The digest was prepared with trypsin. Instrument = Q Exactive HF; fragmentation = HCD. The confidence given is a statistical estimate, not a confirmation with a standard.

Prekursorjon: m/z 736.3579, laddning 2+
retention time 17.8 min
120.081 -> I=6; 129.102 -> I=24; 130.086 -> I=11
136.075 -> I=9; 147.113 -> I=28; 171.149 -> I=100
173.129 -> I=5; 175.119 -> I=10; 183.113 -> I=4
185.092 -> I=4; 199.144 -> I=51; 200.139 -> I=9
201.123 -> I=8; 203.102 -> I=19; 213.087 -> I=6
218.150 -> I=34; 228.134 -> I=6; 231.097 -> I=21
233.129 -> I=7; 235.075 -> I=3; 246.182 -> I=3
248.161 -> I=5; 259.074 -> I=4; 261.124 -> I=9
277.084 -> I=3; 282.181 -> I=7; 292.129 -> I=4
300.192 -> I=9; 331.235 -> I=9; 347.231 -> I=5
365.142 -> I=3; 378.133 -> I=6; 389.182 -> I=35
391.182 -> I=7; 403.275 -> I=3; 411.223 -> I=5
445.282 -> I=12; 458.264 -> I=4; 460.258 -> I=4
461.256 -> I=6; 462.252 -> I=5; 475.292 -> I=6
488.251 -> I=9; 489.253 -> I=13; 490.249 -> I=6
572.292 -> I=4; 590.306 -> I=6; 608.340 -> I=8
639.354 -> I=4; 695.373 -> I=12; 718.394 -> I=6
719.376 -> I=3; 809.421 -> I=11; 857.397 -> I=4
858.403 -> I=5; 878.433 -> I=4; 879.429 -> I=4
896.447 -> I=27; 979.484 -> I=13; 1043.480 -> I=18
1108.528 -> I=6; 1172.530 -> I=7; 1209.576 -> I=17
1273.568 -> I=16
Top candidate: VVTEM(+15.99)SNSYNIAK - 0.99
Mods: oxidation on M5
Calculated monoisotopic mass: 1470.7024 Da
Precursor mass error: -0.8 ppm
Backbone bonds with an ion: 10 of 12
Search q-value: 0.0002
Explained peaks: y(1)-H2O (129.102), y(1)-NH3 (130.086), immonium Y (136.075), y(1) (147.113), a(2) (171.149), b(2) (199.144), y(2)-H2O (200.139), y(2)-NH3 (201.123), int. TE-CO (203.102), int. TE-H2O (213.087), y(2) (218.150), int. NI (228.134), int. TE (231.097), int. M(+15.99)S (235.075), int. EM(+15.99)-H2O (259.074), int. EM(+15.99) (277.084), b(3)-H2O (282.181), b(3) (300.192), y(3) (331.235), int. TEM(+15.99) (378.133), b(4)-H2O (411.223), y(5) (608.340), y(6) (695.373), y(7) (809.421), y(8)-H2O (878.433), y(8)-NH3 (879.429), y(8) (896.447), y(9)-CH4SO (979.484), y(9) (1043.480), y(10)-CH4SO (1108.528), y(10) (1172.530), y(11)-CH4SO (1209.576), y(11) (1273.568)